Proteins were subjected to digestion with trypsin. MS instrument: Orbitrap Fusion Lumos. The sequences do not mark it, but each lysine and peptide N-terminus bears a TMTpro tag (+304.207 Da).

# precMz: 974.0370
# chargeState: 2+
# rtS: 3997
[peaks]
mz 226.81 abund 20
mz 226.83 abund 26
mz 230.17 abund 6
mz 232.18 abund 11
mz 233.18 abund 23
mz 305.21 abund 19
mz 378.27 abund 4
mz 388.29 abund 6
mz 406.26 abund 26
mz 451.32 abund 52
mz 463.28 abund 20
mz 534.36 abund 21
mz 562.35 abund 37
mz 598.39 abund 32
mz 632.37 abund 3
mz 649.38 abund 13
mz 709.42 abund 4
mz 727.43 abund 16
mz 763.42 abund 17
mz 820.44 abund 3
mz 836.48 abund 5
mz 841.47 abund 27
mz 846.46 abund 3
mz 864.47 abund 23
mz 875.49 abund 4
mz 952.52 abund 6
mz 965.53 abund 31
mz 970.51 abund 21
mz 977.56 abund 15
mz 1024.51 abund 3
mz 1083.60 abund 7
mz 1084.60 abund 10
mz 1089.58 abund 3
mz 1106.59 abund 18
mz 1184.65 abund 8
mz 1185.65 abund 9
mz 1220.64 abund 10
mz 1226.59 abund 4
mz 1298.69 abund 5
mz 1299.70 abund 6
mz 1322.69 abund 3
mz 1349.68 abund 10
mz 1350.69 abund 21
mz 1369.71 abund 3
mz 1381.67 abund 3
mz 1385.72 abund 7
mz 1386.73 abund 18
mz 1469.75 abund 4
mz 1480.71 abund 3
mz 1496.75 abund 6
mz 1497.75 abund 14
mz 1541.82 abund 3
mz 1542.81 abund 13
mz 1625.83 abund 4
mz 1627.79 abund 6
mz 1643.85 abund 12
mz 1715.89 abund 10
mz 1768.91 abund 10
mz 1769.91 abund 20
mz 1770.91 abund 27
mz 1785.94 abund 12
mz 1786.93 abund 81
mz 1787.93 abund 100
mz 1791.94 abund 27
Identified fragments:
tag ion: 305.21
a1: 378.27
b1: 406.26
y1: 451.32
b2: 463.28
a3: 534.36
b3: 562.35
y2: 598.39
b4: 649.38
y3-18: 709.42
y3: 727.43
b5: 763.42
a6: 836.48
y4: 841.47
b6-18: 846.46
b6: 864.47
precursor-17^2: 965.53
y5: 970.51
b7: 977.56
y6: 1083.60
b8-17: 1089.58
b8: 1106.59
y7: 1184.65
y7 iso1: 1185.65
b9: 1220.64
y8: 1298.69
y8 iso1: 1299.70
b10: 1349.68
y9: 1385.72
b11: 1496.75
y11: 1541.82
Proposed peptide: TGVSNTLENEFK (99%)
PTMs: only the fixed ones; Elemental formula: C73[13C]14H141N17[15N]4O28; Monoisotopic mass: 1946.0606 Da; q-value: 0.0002; Measured neutral mass: 1946.059 Da; Residues whose order the peaks leave open: none